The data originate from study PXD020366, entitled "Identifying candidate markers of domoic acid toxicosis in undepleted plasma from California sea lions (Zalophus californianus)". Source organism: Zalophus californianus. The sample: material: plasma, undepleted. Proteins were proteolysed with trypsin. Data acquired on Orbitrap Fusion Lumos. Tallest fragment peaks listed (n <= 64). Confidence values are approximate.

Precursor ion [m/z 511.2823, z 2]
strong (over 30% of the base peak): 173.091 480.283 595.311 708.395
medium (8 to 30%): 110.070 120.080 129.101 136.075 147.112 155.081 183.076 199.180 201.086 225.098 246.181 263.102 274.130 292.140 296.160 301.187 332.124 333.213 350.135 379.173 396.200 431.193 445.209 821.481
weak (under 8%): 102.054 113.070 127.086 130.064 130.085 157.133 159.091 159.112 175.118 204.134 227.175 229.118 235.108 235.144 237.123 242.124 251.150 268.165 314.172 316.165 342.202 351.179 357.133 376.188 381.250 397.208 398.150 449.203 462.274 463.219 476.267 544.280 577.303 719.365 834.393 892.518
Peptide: EALIDFSVK, confident, 99%
Mods: none
Chemical formula: C47H76N10O15
Calculated monoisotopic mass: 1020.5492 Da
Matched intensity: 70%
Organism: Zalophus californianus
Residues the ladder does not order: none
Peaks accounted for:
- 595.311: y5
- 708.395: y6
- 480.283: y4
- 173.091: a2
- 333.213: y3
- 201.086: b2
- 821.481: y7
- 147.112: y1
- 199.180: internal LI-28
- 332.124: internal DFS-18
- 183.076: b2-18
- 246.181: y2
- 350.135: internal DFS
- 120.080: F immonium
- 129.101: y1-18
- 263.102: internal DF
- 296.160: b3-18
- 235.108: internal FS
- 130.085: y1-17
- 342.202: internal LID
- 102.054: a1
- 227.175: internal LI
- 229.118: internal ID
- 892.518: y8
- 463.219: internal IDFS
- 376.188: internal IDF
- 577.303: y5-18
- 314.172: b3
- 462.274: y4-18
- 449.203: internal DFSV